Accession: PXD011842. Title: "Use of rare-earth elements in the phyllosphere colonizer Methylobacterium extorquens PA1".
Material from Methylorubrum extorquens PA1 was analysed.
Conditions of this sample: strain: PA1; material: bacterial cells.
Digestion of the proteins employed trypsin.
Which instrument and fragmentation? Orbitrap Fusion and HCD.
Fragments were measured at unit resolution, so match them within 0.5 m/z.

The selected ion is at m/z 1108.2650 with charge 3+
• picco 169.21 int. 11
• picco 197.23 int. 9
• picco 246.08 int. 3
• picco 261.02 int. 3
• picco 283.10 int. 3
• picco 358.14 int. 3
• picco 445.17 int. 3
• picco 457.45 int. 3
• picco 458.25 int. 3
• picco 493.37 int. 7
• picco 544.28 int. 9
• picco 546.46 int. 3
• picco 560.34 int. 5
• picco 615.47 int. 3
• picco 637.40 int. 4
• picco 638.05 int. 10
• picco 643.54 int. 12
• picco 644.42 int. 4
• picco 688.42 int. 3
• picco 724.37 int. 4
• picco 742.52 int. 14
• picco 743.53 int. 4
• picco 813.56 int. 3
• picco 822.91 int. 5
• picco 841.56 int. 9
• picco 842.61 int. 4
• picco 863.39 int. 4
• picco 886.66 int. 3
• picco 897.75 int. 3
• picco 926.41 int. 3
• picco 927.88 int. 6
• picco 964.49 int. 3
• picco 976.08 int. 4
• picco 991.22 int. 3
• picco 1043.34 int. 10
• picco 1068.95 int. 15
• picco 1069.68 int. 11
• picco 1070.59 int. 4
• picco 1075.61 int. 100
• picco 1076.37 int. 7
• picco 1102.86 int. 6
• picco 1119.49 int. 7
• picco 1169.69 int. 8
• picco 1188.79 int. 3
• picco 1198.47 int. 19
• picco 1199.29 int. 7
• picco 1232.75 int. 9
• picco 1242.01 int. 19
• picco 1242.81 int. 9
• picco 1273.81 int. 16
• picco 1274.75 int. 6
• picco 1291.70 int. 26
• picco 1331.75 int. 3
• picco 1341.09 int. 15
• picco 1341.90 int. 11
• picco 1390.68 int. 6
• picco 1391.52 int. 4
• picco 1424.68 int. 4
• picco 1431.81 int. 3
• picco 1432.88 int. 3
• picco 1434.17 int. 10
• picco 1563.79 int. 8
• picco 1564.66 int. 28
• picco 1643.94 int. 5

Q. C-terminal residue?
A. K = lysine.

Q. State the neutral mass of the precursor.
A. 3321.773 Da, obtained as 3 × (m/z − 1.00728).

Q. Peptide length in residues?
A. Number of residues: 33.

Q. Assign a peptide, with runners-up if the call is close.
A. VPPYSVVVSGTTPGKPLPDGTPGPGLYC[+57.0215]AVIVK
Estimated confidence: 99%
Close rivals: none

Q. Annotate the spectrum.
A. 246.08 y2+; 560.34 y10++; 1273.81 y12+; 637.40 y12++; 1431.81 y14+; 1643.94 y16+; 927.88 y18++; 1068.95 y21++; 1198.47 y24++; 1242.01 y25++; 1341.09 y27++; 1390.68 y28++; 1434.17 y29++; 1563.79 y31++; 1043.34 y31+++; 1075.61 y32+++; 197.23 b2+; 457.45 b4+; 544.28 b5+; 643.54 b6+; 742.52 b7+; 841.56 b8+; 1232.75 y25-H2O++; 169.21 a2+; 615.47 a6+; 1169.69 y23++ or b12-H2O+; 644.42 b6+ isotope; 743.53 b7+ isotope; 842.61 b8+ isotope; 1274.75 y12+ isotope; 1432.88 y14+ isotope

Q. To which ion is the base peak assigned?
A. m/z 1075.61 represents y32+++, namely the last 32 residues (PPYSVVVSGTTPGKPLPDGTPGPGLYCAVIVK), charge 3+.